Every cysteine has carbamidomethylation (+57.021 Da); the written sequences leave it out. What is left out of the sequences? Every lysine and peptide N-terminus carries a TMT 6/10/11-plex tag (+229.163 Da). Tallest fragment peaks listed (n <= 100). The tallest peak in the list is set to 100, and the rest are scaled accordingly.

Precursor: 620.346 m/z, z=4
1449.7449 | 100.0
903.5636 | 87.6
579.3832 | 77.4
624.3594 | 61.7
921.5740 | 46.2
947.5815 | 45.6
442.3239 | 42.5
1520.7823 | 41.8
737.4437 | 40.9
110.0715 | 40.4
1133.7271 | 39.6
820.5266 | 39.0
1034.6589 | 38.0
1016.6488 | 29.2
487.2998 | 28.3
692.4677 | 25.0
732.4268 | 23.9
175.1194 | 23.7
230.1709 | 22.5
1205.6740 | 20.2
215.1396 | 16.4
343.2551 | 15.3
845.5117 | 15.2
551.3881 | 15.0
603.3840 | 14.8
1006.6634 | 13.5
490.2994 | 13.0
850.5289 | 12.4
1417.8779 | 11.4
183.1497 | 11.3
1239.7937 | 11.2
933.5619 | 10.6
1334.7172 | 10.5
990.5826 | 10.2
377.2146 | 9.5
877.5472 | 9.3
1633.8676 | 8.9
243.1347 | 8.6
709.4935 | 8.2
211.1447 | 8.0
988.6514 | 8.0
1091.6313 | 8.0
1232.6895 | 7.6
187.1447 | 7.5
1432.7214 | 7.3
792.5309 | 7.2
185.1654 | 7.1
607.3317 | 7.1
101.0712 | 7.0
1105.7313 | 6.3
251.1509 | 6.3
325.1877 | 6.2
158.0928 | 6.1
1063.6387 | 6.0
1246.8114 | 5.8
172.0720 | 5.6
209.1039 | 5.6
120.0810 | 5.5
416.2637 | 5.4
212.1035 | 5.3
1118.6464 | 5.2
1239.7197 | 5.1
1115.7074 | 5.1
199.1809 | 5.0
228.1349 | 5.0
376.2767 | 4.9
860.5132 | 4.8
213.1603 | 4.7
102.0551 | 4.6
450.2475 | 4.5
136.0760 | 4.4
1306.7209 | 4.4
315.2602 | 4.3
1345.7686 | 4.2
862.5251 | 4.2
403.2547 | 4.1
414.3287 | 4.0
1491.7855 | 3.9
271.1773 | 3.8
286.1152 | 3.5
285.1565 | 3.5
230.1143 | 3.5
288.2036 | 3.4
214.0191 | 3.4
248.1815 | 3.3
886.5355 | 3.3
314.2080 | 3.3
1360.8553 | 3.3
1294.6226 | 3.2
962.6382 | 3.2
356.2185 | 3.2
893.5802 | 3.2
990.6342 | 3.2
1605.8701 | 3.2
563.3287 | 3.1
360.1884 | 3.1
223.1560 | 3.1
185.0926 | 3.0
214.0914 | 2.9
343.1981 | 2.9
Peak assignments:
175.1194 y1 +R
377.2146 y3 +TT
490.2994 y4 +L
603.3840 y5 +I
732.4268 y6 +E
845.5117 y7 +I
403.2547 b3^2+ +SMK
862.5251 b4 +G
933.5619 b5 +A
990.5826 b6 +G
1091.6313 b7 +T
1205.6740 b8 +N
1334.7172 b9 +E
1449.7449 b10 +D
1520.7823 b11 +A
1633.8676 b12 +L
158.0928 y1-NH3
360.1884 y3-NH3
1432.7214 b10-NH3
1063.6387 a7
1306.7209 a9
1605.8701 a12
212.1035 int. AGT-H2O
230.1143 int. AGT
356.2185 int. LIE
102.0551 imm E
230.1709 tag ion
Top candidate: SMKGAGTNEDALIEILTTR [0.99]
Modifications: only the fixed ones
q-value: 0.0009
Organism: Homo sapiens
Order not fixed by the main ion series: S1-K3

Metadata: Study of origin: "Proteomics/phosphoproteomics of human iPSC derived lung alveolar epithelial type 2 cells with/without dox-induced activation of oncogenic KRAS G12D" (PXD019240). The sample material stems from Homo sapiens. Recorded for this sample: strain: iPSC line with NKX2-1 GFP and SFTPC tdTomato reporters; material: iPSC-derived alveolar epithelial type 2 cells; genotype: doxycycline-inducible KRAS G12D in AAVS1; extract: whole proteome; tmt mix: doxycycline vs vehicle. Proteins were proteolysed with trypsin. The instrument in this experiment was Q Exactive HF-X. The software merged each recognised isotope cluster into one peak at charge 1.